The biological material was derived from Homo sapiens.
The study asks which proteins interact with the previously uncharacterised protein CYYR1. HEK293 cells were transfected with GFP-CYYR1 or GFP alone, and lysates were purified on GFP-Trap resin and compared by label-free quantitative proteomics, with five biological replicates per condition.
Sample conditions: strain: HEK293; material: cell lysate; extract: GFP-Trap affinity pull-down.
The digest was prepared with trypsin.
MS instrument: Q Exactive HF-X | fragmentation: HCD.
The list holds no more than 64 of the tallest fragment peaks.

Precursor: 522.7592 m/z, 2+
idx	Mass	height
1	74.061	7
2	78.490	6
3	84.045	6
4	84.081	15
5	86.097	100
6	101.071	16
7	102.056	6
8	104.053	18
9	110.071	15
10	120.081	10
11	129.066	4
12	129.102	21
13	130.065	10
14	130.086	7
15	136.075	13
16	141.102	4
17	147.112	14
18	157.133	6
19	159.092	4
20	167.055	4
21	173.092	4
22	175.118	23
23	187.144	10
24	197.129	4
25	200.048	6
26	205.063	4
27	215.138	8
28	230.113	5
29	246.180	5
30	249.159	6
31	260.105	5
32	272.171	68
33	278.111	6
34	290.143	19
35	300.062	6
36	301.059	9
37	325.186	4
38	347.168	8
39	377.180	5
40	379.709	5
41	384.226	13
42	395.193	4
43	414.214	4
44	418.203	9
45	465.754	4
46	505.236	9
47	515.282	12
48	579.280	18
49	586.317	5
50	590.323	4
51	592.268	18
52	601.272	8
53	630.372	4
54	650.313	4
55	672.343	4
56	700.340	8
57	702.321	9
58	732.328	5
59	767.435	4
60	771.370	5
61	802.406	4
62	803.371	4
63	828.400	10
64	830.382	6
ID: ITQWEDPR
Reliability: 0.98
Mods: none
Molecular formula: C46H69N13O15
Explained intensity: 40%
Bond coverage: 4 of 7
Fragment annotation:
| m/z | ion |
|---|---|
| 74.061 | imm. T |
| 84.045 | imm. E-H2O |
| 86.097 | imm. L/I |
| 101.071 | imm. Q |
| 102.056 | imm. E |
| 159.092 | imm. W |
| 175.118 | y1 |
| 187.144 | a2 |
| 197.129 | b2-H2O |
| 215.138 | b2 |
| 272.171 | y2 |
| 325.186 | b3-H2O |
| 702.321 | y5 |
| 830.382 | y6 |
Likely interfering peptide: MQKEITALAPSTM(+15.99)K, charge 3, m/z 522.27; its peaks: y1 147.112, b2 260.105, y3 395.193, y5 579.280, y6 650.313, b7 802.406